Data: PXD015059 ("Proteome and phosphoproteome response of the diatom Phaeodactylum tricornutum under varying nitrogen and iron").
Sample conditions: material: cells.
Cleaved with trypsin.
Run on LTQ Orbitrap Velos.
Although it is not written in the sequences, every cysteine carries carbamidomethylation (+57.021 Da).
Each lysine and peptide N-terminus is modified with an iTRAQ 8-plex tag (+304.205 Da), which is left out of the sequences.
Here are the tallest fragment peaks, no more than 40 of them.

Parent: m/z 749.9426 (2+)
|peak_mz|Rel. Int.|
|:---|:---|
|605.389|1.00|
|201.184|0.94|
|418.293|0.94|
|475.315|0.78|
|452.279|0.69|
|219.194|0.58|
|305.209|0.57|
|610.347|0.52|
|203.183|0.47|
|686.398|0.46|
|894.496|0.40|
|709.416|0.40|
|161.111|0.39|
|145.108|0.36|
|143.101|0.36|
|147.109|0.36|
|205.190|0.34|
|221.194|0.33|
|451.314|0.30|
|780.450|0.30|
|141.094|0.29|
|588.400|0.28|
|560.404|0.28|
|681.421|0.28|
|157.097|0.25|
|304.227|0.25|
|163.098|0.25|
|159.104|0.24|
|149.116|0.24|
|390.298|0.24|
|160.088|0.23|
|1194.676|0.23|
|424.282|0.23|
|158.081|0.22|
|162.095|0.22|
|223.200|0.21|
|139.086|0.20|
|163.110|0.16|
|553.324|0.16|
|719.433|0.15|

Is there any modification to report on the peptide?
No, there is none to report.

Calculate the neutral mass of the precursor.
1497.871 Da, found by subtracting 1.00728 from the m/z and multiplying the difference by 2.

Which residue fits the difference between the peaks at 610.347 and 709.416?
The residue mass of valine (V) is 99.068, which matches the gap of 99.069.

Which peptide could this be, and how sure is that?
FTGVANPGK, 99%

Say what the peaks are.
- y1, 451.314
- y3, 605.389
- y4, 719.433
- b1, 452.279
- b2, 553.324
- b3, 610.347
- b4, 709.416
- b5, 780.450
- b6, 894.496
- a1, 424.282
- a4, 681.421
- whole tag, 305.209

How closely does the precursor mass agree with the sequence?
The deviation from the calculated m/z of 749.9455 is -3.9 ppm.